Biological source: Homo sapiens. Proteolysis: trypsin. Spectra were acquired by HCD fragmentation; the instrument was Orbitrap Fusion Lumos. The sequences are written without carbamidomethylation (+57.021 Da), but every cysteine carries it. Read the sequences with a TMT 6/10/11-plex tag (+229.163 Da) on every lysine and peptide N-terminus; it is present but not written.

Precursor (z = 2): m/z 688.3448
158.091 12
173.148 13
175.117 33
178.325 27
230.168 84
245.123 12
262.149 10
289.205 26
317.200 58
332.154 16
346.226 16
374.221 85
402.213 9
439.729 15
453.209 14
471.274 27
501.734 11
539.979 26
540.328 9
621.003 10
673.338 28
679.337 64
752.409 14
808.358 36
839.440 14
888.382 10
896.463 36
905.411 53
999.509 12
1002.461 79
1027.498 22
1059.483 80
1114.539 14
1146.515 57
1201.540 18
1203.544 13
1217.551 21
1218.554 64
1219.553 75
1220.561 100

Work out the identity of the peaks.
  175.117 y1+
  262.149 y2+
  808.358 y8+
  905.411 y9+
  453.209 y9++
  1002.461 y10+
  501.734 y10++
  1059.483 y11+
  317.200 b1+
  374.221 b2+
  471.274 b3+
  752.409 b6+
  839.440 b7+
  896.463 b8+
  1027.498 b9+
  1114.539 b10+
  158.091 y1-NH3+
  245.123 y2-NH3+
  332.154 y3-NH3+
  888.382 y9-NH3+
  289.205 a1+
  346.226 a2+
  999.509 a9+
  679.337 prec-H2O++
  230.168 cleaved tag

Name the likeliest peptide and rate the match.
SGPPPSSGMSSR (99%)

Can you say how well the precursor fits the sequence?
The calculated m/z is 688.3455, so the error is -1.0 ppm.

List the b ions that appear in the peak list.
b1, b2, b3, b6, b7, b8, b9 and b10.